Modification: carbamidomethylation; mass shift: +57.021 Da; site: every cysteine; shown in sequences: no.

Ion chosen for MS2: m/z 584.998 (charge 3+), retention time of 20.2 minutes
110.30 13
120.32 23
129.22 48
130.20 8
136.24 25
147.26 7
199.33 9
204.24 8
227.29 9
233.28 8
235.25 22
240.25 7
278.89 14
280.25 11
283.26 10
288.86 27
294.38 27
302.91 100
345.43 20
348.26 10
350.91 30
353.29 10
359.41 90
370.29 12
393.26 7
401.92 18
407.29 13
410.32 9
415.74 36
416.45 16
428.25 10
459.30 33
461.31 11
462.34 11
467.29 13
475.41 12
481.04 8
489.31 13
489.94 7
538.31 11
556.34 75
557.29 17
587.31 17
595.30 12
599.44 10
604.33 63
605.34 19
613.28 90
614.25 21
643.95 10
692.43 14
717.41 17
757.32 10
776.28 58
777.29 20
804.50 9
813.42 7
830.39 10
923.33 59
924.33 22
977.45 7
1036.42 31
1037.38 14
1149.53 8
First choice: KQLPHLLFYGPPGTGK
Chance of being right: 99%
Elemental formula: C84H129N21O20
Calculated mass: 1751.9723 Da
Intensity explained: 73%
Source protein: Activator 1 subunit 5 (RfC3, Q9VKW3)
Protein positions: 42-57
Species: Drosophila melanogaster
Measured neutral mass: 1751.972 Da
Order not shown by the fragments: K1-Q2, P12-T14
Peak labels:
| m/z | ion |
|---|---|
| 129.22 | b2^2 |
| 136.24 | Imm-Y |
| 147.26 | y1 |
| 204.24 | y2 |
| 240.25 | b2-NH3 |
| 278.89 | y6^2 |
| 302.91 | b5^2 |
| 359.41 | b6^2 |
| 370.29 | b3 |
| 415.74 | b7^2 |
| 459.30 | y5 |
| 462.34 | y9^2 |
| 467.29 | b4 |
| 489.31 | b8^2 |
| 538.31 | y6-H2O |
| 556.34 | y6 |
| 557.29 | y6+i |
| 587.31 | b5-NH3 |
| 595.30 | y7-H2O |
| 599.44 | b10^2 |
| 604.33 | b5 |
| 605.34 | b5+i |
| 613.28 | y7 |
| 614.25 | y7+i |
| 643.95 | y12^2 |
| 692.43 | y13^2 |
| 717.41 | b6 |
| 776.28 | y8 |
| 777.29 | y8+i |
| 830.39 | b7 |
| 923.33 | y9 |
| 924.33 | y9+i |
| 977.45 | b8 |
| 1036.42 | y10 |
| 1037.38 | y10+i |
| 1149.53 | y11 |

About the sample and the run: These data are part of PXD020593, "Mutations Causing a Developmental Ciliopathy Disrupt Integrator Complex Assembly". Organisms in this study: Drosophila melanogaster and Homo sapiens. Experimental condition: strain: S2. Proteins were digested with trypsin. The mass spectrometer used for acquisition was Orbitrap Fusion. The fragment scans are low resolution (about ±0.5 m/z).